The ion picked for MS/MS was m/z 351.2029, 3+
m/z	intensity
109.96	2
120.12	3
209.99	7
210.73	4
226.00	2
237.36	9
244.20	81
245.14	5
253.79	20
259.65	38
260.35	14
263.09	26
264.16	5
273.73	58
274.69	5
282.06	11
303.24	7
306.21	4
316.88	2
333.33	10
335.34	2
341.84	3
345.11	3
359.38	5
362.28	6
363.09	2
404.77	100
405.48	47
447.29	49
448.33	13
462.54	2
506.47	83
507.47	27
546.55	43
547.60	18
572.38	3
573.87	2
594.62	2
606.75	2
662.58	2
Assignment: VHPIVFDPK 0.95
Share of listed intensity explained: 71%; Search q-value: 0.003; Protein's organism: Phaeodactylum tricornutum
Fragment assignments: 244.20 y2+; 359.38 y3+; 506.47 y4+; 253.79 y4++; 303.24 y5++; 237.36 b2+; 447.29 b4+; 546.55 b5+; 273.73 b5++; 404.77 b7++; 120.12 immonium F; 448.33 b4+ M+1; 507.47 y4+ M+1; 547.60 b5+ M+1

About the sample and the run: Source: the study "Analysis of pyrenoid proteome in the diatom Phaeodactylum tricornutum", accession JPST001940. Sample from Phaeodactylum tricornutum. The study sought the protein components of the pyrenoid in the diatom Phaeodactylum tricornutum, which is hard to isolate intact. Cells were crosslinked in vivo with photoreactive amino acids, Rubisco (RbcL)-enriched fractions were obtained, and these were analysed by LC-MS/MS to identify pyrenoid proteins. Digest: trypsin. Spectrometer: LTQ Orbitrap. Fragments were measured at unit resolution, so match them within 0.5 m/z.